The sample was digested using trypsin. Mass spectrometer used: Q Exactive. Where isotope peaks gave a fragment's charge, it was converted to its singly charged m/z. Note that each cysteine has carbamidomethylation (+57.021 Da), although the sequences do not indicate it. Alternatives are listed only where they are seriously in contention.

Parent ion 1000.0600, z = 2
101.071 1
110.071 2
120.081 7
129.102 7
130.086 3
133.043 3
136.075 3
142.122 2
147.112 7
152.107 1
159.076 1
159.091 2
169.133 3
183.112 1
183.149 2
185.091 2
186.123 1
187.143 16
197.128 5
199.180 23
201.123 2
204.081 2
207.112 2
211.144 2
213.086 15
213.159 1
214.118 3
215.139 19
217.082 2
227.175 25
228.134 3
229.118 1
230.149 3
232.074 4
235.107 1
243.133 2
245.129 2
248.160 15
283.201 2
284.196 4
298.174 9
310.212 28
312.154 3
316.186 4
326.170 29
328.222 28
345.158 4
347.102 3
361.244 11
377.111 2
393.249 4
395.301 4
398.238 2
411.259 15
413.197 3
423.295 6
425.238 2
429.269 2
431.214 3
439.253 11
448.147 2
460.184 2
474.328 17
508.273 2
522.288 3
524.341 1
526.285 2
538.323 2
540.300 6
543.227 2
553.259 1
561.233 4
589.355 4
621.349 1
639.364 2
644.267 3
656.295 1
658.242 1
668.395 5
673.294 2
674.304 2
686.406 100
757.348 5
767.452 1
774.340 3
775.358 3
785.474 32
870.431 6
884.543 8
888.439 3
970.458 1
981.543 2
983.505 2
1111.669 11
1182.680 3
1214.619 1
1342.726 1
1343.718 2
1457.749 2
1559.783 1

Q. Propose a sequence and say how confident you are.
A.
- LLTLTDCALNVVPDLLTK	99%

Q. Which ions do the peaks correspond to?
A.
| m/z | ion |
|---|---|
| 686.406 | y6 |
| 785.474 | y7 |
| 326.170 | internal-PDL |
| 328.222 | b3 |
| 310.212 | b3-H2O |
| 227.175 | b2 |
| 199.180 | a2 |
| 215.139 | internal-LT |
| 474.328 | y4 |
| 187.143 | internal-LT-CO |
| 248.160 | y2 |
| 213.086 | internal-PD |
| 439.253 | internal-PDLL |
| 361.244 | y3 |
| 1111.669 | y10 |
| 298.174 | internal-TLT-H2O |
| 884.543 | y8 |
| 147.112 | y1 |
| 129.102 | y1-H2O |
| 540.300 | internal-PDLLT |
| 423.295 | b4-H2O |
| 870.431 | b8-H2O |
| 668.395 | y6-H2O |
| 197.128 | internal-VP |
| 316.186 | internal-TLT |
| 345.158 | internal-CAL |
| 232.074 | internal-CA |
| 589.355 | y5 |
| 169.133 | internal-VP-CO |
| 888.439 | b8 |
| 312.154 | internal-VPD |
| 130.086 | y1-NH3 |
| 347.102 | internal-DCA |
| 228.134 | internal-LN |
| 431.214 | internal-TLTD |
| 230.149 | y2-H2O |
| 214.118 | internal-NV |
| 133.043 | imm C(cam) |
| 639.364 | b6-H2O |
| 425.238 | internal-VPDL |
| 460.184 | internal-DCAL |
| 398.238 | internal-ALNV |
| 429.269 | internal-LTLT |
| 448.147 | internal-TDCA |
| 377.111 | internal-TDC |
| 201.123 | internal-DL-CO |
| 204.081 | internal-CA-CO |
| 185.091 | internal-PD-CO |
| 217.082 | internal-TD |
| 524.341 | b5-H2O |
| 1342.726 | y12 |
| 186.123 | internal-NV-CO |
| 229.118 | internal-DL |

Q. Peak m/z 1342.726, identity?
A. m/z 1342.726 corresponds to y12, i.e. the last 12 residues (CALNVVPDLLTK), charge 1+.